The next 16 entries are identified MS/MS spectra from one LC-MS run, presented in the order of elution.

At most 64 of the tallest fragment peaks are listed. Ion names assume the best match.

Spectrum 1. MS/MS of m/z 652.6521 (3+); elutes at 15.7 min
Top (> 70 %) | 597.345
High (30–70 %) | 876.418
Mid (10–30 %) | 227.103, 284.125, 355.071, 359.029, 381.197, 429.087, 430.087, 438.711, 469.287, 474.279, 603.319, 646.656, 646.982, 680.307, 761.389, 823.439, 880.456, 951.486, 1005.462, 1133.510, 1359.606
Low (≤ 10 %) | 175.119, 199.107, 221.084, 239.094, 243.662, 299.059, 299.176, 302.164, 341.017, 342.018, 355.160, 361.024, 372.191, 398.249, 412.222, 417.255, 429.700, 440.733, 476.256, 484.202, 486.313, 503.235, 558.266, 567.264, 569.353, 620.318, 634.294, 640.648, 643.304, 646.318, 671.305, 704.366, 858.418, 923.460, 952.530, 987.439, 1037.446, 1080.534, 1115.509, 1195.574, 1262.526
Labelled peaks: 175.12 y1, 199.11 PE-CO internal, 227.10 PE internal, 284.13 PEG internal, 299.18 b5^2, 302.16 y6^2, 355.16 QPE internal, 372.19 y8-H2O^2, 381.20 y8^2, 398.25 b3, 412.22 b7^2, 417.26 y4, 429.70 y9-H2O^2, 438.71 y9^2, 440.73 b8^2, 469.29 b4, 474.28 y5, 476.26 b9^2, 484.20 PEGAE internal, 503.24 y10^2, 567.26 y12^2, 569.35 a5, 597.35 b5, 603.32 y6, 646.66 p-H2O^3, 646.98 p-NH3^3, 671.31 y14-H2O^2, 680.31 y14^2, 704.37 y7, 761.39 y8, 823.44 b7, 858.42 y9-H2O, 876.42 y9, 880.46 b8, 951.49 b9, 987.44 y10-H2O, 1005.46 y10, 1080.53 b10, 1115.51 y12-H2O, 1133.51 y12, 1195.57 b11, 1359.61 y14
Likeliest peptide: RLQAQPEGAEDGTEGGGKR
Conf.: very high

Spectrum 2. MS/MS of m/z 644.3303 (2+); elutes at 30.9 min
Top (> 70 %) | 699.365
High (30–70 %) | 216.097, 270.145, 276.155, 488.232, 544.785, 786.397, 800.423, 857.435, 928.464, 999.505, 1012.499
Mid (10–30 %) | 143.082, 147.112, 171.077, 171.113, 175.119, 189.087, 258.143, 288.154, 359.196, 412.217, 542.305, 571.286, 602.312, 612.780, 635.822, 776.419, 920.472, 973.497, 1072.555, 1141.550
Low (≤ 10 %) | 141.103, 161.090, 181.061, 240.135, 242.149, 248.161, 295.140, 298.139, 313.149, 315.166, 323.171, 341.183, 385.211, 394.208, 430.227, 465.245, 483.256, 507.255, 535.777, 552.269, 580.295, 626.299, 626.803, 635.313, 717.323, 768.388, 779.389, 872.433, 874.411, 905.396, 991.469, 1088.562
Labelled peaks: 147.11 y1, 216.10 b2, 258.14 y2-H2O, 276.16 y2, 298.14 b3-NH3, 315.17 b3, 488.23 y4, 571.29 b10^2, 635.31 p-H2O^2, 635.82 p-NH3^2, 800.42 b7, 872.43 y7, 973.50 y8, 1012.50 b9, 1072.56 y9, 1141.55 b10
Likeliest peptide: SQVTLRDPDEK
Conf.: very high

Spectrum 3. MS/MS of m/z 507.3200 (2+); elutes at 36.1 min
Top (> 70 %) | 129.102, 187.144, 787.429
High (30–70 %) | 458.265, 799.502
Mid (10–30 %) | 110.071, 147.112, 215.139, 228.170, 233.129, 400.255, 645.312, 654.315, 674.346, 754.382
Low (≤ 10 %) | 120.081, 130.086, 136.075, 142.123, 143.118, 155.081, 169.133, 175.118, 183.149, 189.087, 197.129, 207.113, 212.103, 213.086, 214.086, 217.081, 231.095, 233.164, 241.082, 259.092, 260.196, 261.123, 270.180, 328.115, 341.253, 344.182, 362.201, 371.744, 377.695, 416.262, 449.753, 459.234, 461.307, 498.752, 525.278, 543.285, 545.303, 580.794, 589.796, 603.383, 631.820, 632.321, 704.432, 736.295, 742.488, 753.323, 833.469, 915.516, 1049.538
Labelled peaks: 129.10 y1-H2O, 130.09 y1-NH3, 147.11 y1, 187.14 a2, 197.13 b2-H2O, 215.14 b2, 371.74 y7^2, 400.26 y8^2, 461.31 y4, 799.50 y8
Likeliest peptide: TIGPALVSKK
Conf.: high
Probable second peptide in the scan: VKLEEQLR/2 at m/z 507.80, with 175.12 y1, 228.17 b2, 341.25 b3, 416.26 y3, 545.30 y4, 674.35 y5, 787.43 y6

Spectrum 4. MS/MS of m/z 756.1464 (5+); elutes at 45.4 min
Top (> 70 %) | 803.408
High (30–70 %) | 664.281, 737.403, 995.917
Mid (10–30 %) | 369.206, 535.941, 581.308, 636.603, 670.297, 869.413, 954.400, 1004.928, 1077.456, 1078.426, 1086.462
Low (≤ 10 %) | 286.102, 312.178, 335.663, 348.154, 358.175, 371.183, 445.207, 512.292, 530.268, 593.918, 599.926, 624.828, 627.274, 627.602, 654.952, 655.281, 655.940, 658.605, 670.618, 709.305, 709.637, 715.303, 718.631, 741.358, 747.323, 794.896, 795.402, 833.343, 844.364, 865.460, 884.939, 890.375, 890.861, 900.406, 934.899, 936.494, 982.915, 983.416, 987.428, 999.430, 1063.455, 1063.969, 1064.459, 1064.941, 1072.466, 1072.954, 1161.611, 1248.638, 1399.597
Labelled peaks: 286.10 b3-H2O, 312.18 y2, 348.15 PYS internal, 358.18 YPP internal, 369.21 y6^2, 445.21 PPYS internal, 512.29 y4, 535.94 y14^3, 581.31 y10^2, 593.92 b16^3, 624.83 y11^2, 636.60 b17^3, 670.30 b18^3, 737.40 y6, 794.90 y14-NH3^2, 795.40 y14-NH3^2 13C, 803.41 y14^2, 833.34 b15^2, 865.46 y7, 884.94 y15^2, 890.38 b16^2, 900.41 b8, 936.49 y8, 954.40 b17^2, 987.43 b9, 995.92 b18-H2O^2, 1004.93 b18^2, 1077.46 b19-H2O^2, 1086.46 b19^2, 1161.61 y10, 1248.64 y11, 1399.60 b13
Likeliest peptide: SSEPVREDSSGMHHENQTYPPYSPQAQPQSIHR
Conf.: high

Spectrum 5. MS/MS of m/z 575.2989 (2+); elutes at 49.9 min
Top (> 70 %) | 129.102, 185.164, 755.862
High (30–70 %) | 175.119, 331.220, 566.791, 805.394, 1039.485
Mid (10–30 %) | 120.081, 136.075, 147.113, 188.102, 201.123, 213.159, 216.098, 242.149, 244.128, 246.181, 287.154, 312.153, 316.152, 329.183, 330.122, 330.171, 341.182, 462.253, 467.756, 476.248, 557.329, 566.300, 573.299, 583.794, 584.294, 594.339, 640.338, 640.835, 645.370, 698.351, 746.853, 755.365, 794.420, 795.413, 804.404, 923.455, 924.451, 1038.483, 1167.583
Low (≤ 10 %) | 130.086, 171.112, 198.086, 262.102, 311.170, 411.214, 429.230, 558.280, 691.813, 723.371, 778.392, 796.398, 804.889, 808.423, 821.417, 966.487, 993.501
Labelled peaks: 120.08 immonium F, 175.12 y1, 188.10 a2, 198.09 b2-H2O, 216.10 b2, 311.17 b3-H2O, 312.15 b3-NH3, 329.18 b3, 331.22 y2, 411.21 y6^2, 467.76 y7^2, 476.25 b4, 566.30 p-H2O^2, 566.79 p-NH3^2, 804.40 y6-NH3, 821.42 y6
Likeliest peptide: NTLFLDDRR
Conf.: high

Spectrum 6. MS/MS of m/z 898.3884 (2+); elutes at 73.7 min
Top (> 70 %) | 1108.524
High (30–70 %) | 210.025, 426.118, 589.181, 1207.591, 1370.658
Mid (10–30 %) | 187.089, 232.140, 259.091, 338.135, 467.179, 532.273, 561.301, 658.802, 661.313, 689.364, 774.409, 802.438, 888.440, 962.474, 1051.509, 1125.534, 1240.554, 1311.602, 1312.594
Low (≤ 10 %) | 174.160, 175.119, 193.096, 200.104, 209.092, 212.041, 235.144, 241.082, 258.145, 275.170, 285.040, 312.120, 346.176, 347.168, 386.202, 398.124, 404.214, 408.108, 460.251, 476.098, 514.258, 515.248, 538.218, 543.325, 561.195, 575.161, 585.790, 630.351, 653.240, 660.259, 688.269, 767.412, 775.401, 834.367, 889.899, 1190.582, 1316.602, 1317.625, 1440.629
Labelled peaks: 175.12 y1, 209.09 b2-H2O, 232.14 y2, 338.14 b3-H2O, 347.17 y3, 460.25 y4, 467.18 b4-H2O, 538.22 b5-H2O, 561.30 y5, 653.24 b6-H2O, 689.36 y6, 802.44 y7, 962.47 y8, 1108.52 y9-NH3, 1125.53 y9, 1240.55 y10, 1311.60 y11, 1312.59 y11 13C, 1440.63 y12
Likeliest peptide: EPEEADYC(+57.02)IQTLDGR
Conf.: very high

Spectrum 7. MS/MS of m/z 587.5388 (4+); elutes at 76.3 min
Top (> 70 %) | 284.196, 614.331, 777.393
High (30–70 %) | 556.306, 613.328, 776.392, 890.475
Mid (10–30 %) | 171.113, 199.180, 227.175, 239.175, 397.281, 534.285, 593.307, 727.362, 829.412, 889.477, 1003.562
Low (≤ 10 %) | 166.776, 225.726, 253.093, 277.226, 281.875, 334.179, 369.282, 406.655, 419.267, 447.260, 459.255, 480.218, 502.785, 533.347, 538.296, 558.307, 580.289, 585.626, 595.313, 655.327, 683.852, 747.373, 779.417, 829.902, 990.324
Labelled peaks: 253.09 b2, 480.22 b4, 534.29 y9^2, 585.63 y16^3, 593.31 b5, 655.33 y11^2, 683.85 y12^2, 727.36 y13^2, 747.37 b7, 829.41 y15^2
Likeliest peptide: DHINLPGFSGQNPLRGPNEER
Conf.: high

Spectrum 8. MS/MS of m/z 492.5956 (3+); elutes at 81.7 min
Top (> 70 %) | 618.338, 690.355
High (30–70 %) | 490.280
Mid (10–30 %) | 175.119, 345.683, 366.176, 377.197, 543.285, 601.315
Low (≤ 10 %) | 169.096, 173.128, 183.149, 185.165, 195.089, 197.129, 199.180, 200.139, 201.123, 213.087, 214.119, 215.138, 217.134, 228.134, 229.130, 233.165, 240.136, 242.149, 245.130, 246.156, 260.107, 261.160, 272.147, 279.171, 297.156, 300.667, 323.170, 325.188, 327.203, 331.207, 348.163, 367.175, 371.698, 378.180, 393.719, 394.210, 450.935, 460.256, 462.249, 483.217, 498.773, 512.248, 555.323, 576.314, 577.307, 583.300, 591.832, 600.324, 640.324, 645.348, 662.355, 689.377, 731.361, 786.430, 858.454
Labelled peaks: 169.10 PA internal, 175.12 y1, 200.14 IN-CO internal, 201.12 a2, 228.13 IN internal, 229.13 y2-NH3, 242.15 QL internal, 245.13 LM internal, 246.16 y2, 297.16 PAQ internal, 325.19 PIN internal, 345.68 b6^2, 348.16 b3-H2O, 366.18 b3, 377.20 y3, 393.72 y7^2, 394.21 b7^2, 462.25 HPIN internal, 490.28 y4, 498.77 y9-NH3^2, 576.31 b5, 601.32 y5-NH3, 618.34 y5, 689.38 y6, 690.36 b6, 786.43 y7, 858.45 b8
Likeliest peptide: DIHPINPAQLMAR
Conf.: very high

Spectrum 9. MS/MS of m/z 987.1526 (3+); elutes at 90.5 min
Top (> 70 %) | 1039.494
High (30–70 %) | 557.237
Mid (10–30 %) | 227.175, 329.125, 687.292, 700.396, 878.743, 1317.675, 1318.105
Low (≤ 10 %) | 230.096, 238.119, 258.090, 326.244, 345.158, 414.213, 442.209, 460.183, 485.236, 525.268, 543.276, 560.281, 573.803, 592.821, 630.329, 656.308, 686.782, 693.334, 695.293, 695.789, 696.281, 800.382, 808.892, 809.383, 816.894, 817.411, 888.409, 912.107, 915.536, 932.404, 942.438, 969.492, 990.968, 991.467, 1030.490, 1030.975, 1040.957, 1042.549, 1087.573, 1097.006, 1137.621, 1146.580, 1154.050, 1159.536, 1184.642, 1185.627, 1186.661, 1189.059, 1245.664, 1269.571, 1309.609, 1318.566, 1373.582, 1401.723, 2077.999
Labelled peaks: 227.18 b2, 230.10 PC(+57.02)-CO internal, 258.09 PC(+57.02) internal, 326.24 b3, 329.13 PC(+57.02)A internal, 345.16 C(+57.02)AL internal, 442.21 PC(+57.02)AL internal, 460.18 C(+57.02)ALD internal, 557.24 PC(+57.02)ALD internal, 573.80 y10^2, 700.40 y6, 878.74 y23^3, 915.54 y8, 942.44 y16^2, 990.97 y17^2, 991.47 y17^2 13C, 1030.49 y18-H2O^2, 1030.98 y18-NH3^2, 1039.49 y18^2, 1097.01 y19^2, 1146.58 y10, 1189.06 y21^2, 1245.66 y11, 2078.00 y18
Likeliest peptide: LLVPC(+57.02)ALDPPNSNC(+57.02)YVC(+57.02)ASKPEVTVR
Conf.: high

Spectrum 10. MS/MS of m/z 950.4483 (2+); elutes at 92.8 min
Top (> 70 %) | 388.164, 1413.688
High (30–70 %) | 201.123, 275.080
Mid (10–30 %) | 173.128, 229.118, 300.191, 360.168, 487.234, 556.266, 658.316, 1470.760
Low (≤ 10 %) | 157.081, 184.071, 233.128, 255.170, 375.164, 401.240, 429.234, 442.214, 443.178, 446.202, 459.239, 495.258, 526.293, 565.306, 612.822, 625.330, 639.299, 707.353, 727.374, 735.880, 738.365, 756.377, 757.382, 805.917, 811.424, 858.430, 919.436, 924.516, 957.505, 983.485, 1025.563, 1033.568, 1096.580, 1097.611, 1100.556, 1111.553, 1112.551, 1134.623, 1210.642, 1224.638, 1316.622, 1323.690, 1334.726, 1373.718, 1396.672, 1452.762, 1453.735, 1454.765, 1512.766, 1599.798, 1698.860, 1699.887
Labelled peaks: 201.12 y2-NH3, 275.08 b2, 360.17 a3, 388.16 b3, 443.18 PTDE internal, 459.24 a4, 487.23 b4, 495.26 y4, 658.32 y5, 707.35 y12^2, 757.38 y6, 858.43 y7, 1100.56 y9, 1316.62 y11, 1396.67 y12-NH3, 1413.69 y12, 1512.77 y13
Likeliest peptide: C(+57.02)NLVPTDEITVYYNAK
Conf.: high

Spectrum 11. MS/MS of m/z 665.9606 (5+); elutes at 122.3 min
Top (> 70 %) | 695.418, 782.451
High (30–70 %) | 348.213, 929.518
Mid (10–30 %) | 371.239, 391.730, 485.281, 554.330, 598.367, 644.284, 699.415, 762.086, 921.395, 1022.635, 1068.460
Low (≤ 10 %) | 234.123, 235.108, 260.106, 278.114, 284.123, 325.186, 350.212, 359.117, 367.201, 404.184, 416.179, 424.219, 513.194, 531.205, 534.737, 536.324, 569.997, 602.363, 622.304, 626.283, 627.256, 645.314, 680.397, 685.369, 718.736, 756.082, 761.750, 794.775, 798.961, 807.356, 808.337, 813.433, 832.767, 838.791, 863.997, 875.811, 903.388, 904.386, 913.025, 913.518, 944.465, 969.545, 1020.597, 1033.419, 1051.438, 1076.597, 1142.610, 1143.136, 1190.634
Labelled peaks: 350.21 y6^2, 367.20 b4-NH3, 424.22 b5-NH3, 536.32 b6-H2O, 554.33 b6, 602.36 y5, 680.40 y18^3, 685.37 b7, 699.42 y6, 718.74 y19^3, 761.75 y20^3, 794.78 y21^3, 798.96 y14^2, 813.43 b8, 913.03 y16^2, 944.47 b9, 1022.64 y9
Likeliest peptide: QAALGIMQMVEDTLVEHAHTKPLLPSQLVR
Conf.: high
Probable second peptide in the scan: ATENDIYNFFSPLNPVR/3 at m/z 666.33, with 371.24 y3, 416.18 b4, 485.28 y4, 531.21 b5, 598.37 y5, 644.28 b6, 695.42 y6, 782.45 y7, 807.36 b7, 921.40 b8, 929.52 y8, 1068.46 b9, 1190.63 y10

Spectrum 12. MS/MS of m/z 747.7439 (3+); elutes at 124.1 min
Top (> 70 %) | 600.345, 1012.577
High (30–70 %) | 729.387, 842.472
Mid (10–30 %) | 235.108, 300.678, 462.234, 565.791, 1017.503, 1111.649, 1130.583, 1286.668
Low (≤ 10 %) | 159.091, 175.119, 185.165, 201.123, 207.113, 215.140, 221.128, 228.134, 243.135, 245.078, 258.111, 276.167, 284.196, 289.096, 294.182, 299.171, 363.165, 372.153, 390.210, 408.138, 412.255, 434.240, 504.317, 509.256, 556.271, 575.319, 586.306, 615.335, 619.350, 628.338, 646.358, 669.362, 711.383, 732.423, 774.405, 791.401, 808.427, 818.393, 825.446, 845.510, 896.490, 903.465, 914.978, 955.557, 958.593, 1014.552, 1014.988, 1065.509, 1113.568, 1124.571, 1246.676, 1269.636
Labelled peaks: 175.12 y1, 207.11 a2, 215.14 LE-CO internal, 228.13 NL internal, 235.11 b2, 243.14 LE internal, 258.11 QE internal, 276.17 y2, 284.20 VLA internal, 299.17 AAGV internal, 300.68 y5^2, 363.17 b4, 372.15 QEN internal, 390.21 y3, 412.26 VLAQ internal, 434.24 a5, 462.23 b5, 575.32 b6, 600.35 y5, 628.34 b7-H2O, 646.36 b7, 711.38 y6-H2O, 729.39 y6, 774.41 b8, 825.45 y7-NH3, 842.47 y7, 903.47 b9, 955.56 y8, 1012.58 y9, 1017.50 b10, 1111.65 y10, 1113.57 b11-NH3, 1130.58 b11, 1269.64 b13-NH3, 1286.67 b13
Likeliest peptide: YAAGVLAQENLVGLLEPINTR
Conf.: very high

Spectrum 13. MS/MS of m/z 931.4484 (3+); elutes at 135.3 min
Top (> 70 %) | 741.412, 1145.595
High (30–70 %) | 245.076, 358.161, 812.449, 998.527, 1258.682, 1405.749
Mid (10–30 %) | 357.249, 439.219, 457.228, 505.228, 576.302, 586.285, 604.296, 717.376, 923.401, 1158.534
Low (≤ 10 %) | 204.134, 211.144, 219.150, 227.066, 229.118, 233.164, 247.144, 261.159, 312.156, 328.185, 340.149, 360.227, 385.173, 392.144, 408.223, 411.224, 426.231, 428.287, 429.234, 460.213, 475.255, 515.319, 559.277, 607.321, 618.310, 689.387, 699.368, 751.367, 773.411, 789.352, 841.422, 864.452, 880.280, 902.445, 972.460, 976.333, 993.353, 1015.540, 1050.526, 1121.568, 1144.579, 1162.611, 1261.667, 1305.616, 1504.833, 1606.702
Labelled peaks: 204.13 y2, 360.23 IVF internal, 426.23 PLSQ internal, 773.41 y8, 880.28 b7, 902.45 y9, 976.33 b8-NH3, 993.35 b8, 998.53 y10-NH3, 1015.54 y10, 1144.58 y11-H2O, 1145.60 y11-NH3, 1162.61 y11, 1261.67 y12
Likeliest peptide: NNEC(+57.02)C(+57.02)MAIPLSQIVFIEEQAAGIGK
Conf.: high
Probable second peptide in the scan: QEDGEFWMSFGDFLR/2 at m/z 932.40, with 607.32 y5, 841.42 y7, 972.46 y8, 1158.53 y9, 1606.70 y13

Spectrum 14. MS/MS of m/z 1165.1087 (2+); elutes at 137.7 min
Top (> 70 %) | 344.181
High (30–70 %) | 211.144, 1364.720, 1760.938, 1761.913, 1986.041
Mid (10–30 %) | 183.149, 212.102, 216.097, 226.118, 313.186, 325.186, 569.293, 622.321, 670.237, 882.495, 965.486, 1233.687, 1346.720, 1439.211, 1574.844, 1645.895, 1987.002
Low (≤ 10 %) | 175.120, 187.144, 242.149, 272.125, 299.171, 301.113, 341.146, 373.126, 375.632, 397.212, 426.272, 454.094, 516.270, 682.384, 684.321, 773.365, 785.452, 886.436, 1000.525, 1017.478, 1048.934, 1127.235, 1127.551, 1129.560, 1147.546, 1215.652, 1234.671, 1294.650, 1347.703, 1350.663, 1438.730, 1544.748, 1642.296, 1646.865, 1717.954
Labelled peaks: 183.15 PI-CO internal, 211.14 PI internal, 226.12 PQ internal, 242.15 LQ internal, 313.19 b3, 341.15 DPQ internal, 344.18 y3, 426.27 b4, 569.29 y5, 622.32 PIADPQ internal, 684.32 y6, 882.50 b8, 965.49 y9, 1233.69 b11, 1346.72 b12-H2O, 1347.70 b12-NH3, 1364.72 b12, 1574.84 b14, 1645.90 b15, 1760.94 b16, 1986.04 b18
Likeliest peptide: ALQLLDEVLHTMPIADPQPLD
Conf.: high

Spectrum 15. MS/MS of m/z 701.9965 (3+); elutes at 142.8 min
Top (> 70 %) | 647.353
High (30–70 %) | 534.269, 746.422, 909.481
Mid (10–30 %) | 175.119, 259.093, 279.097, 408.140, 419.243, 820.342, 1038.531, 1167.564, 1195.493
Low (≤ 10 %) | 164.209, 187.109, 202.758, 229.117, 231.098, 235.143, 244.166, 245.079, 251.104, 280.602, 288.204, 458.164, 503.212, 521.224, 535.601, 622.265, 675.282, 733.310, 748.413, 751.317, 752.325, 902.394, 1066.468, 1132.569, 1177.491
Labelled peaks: 175.12 y1, 187.11 SV internal, 229.12 VE internal, 231.10 TE internal, 251.10 a2, 259.09 EE internal, 279.10 b2, 288.20 y2, 408.14 b3, 419.24 y3, 503.21 b4-H2O, 521.22 b4, 534.27 y4, 622.27 b5, 647.35 y5, 733.31 b6-H2O, 746.42 y6, 751.32 b6, 820.34 b7-H2O, 909.48 y7, 1038.53 y8, 1066.47 b9, 1167.56 y9, 1177.49 b10-H2O, 1195.49 b10
Likeliest peptide: YDELTESVEEYVLDMLR
Conf.: very high

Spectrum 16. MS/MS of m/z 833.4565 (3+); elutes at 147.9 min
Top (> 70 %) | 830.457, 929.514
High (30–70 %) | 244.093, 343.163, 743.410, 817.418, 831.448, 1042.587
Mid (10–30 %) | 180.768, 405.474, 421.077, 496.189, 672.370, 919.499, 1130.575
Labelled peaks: 244.09 b2, 343.16 b3, 672.37 y6, 743.41 y7, 817.42 b7, 830.46 y8, 929.51 y9, 1042.59 y10, 1130.58 b10
Likeliest peptide: NEVFLDVIEAVNLLVSANGNVLR
Conf.: high

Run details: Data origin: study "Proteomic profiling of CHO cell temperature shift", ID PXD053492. Sampled organism(s): Cricetulus griseus. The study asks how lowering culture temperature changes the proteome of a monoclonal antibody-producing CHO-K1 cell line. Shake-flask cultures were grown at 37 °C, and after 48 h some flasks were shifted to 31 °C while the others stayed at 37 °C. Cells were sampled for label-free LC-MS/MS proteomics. The sample: strain: CHO-K1 (monoclonal antibody producing); material: cells; medium: SFM-II; treatment: 37 °C (no shift). Proteins were cut into peptides with trypsin. The spectra come from Orbitrap Eclipse, and fragmentation was by HCD.